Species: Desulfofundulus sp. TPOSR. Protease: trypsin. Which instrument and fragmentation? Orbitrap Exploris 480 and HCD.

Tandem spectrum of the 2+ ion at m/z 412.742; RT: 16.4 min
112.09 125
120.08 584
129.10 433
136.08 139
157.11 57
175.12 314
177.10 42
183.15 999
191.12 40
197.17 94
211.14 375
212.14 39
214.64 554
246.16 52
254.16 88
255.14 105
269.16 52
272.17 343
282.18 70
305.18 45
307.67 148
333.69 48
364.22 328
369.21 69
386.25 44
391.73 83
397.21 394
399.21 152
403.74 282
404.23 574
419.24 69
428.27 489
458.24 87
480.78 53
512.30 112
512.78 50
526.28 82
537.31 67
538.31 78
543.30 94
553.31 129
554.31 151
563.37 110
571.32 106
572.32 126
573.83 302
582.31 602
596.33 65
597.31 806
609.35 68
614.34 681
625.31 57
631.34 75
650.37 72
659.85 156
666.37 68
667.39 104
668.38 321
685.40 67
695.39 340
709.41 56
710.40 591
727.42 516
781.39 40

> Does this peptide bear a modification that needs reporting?
The answer is no.

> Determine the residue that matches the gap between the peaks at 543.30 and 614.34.
The observed gap, 71.04, agrees with the residue mass of alanine (A), 71.04.

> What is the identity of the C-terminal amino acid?
Arginine (R).

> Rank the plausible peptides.
PLADRPR
Certainty: 99%

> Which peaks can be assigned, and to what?
a2: 183.15
y5-NH3: 597.31
y5: 614.34
y6-NH3: 710.40
precursor-NH3^2: 404.23
y6: 727.42
y3: 428.27
b4: 397.21
b2: 211.14
y2: 272.17
y6^2: 364.22
y1: 175.12
precursor-H2O^2: 403.74
y5^2: 307.67
b5: 553.31
imm. R-NH3: 112.09
y2-NH3: 255.14
y4: 543.30
y2-H2O: 254.16
y4-NH3: 526.28
b6: 650.37
b3: 282.18
y5-H2O: 596.33
y1-H2O: 157.11
y6-H2O: 709.41

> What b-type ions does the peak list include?
b2, b3, b4, b5 and b6.